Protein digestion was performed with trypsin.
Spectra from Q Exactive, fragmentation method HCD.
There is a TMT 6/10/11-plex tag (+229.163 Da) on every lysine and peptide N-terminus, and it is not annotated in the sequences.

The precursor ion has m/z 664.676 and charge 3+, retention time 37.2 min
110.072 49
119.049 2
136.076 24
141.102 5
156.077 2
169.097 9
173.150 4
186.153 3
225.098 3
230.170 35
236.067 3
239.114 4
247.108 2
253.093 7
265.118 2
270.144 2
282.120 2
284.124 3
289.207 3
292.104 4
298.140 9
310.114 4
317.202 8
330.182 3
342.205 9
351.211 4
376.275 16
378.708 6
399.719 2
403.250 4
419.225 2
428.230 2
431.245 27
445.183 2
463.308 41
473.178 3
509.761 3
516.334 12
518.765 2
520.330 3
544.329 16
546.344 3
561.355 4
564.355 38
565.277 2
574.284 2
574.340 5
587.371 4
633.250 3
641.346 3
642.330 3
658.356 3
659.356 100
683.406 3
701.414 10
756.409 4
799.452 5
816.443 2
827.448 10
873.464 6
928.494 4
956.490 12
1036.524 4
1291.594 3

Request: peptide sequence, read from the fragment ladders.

The neutral mass calculated from the precursor m/z 664.676 and charge 3+ is 1991.006 Da.

y-ion series, C-terminus onward, starting at 19.018 (water plus a proton):
y1 376.275: +357.257 = K(+229.16)
y2 463.308: +87.033 = S
y3 564.355: +101.047 = T
y4 701.414: +137.059 = H
y5 816.443: +115.029 = D
y6 873.464: +57.021 = G
y7 1036.524: +163.060 = Y
What is left from the last y ion to MH+: 955.49 = an open gap

Beginning at a proton (1.007), read the b ions from the N-terminus:
b1 317.202: +316.195 = S with the terminal +229.16
b2 431.245: +114.043 = N
b3 544.329: +113.084 = L/I
b4 659.356: +115.027 = D
b5 756.409: +97.053 = P
b6 827.448: +71.039 = A
b7 956.490: +129.042 = E
b ion 1291.594: +335.104 = an open gap

The peptide matched here is SNLDPAEYGDHTSK; its mass is calculated as 1991.000 Da. These steps cannot tell L from I.

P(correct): 99%
Peak identities: 376.275 y1 +K | 463.308 y2 +S | 564.355 y3 +T | 701.414 y4 +H | 351.211 y4(2+) | 816.443 y5 +D | 873.464 y6 +G | 1036.524 y7 +Y | 518.765 y7(2+) | 317.202 b1 +S | 431.245 b2 +N | 544.329 b3 +L | 659.356 b4 +D | 756.409 b5 +P | 827.448 b6 +A | 956.490 b7 +E | 1291.594 b10 +YGD | 546.344 y3-18 | 683.406 y4-18 | 342.205 y4-18(2+) | 399.719 y5-18(2+) | 428.230 y6-18(2+) | 509.761 y7-18(2+) | 574.284 y8-18(2+) | 641.346 b4-18 | 642.330 b4-17 | 289.207 a1 | 403.250 a2 | 516.334 a3 | 799.452 a6 | 928.494 a7 | 141.102 int. PA-28 | 169.097 int. PA | 225.098 int. DH-28 | 239.114 int. HT | 253.093 int. DH | 284.124 int. DPA | 298.140 int. PAE | 310.114 int. GDH | 473.178 int. YGDH | 633.250 int. PAEYGD | 110.072 immonium H | 136.076 immonium Y | 230.170 intact tag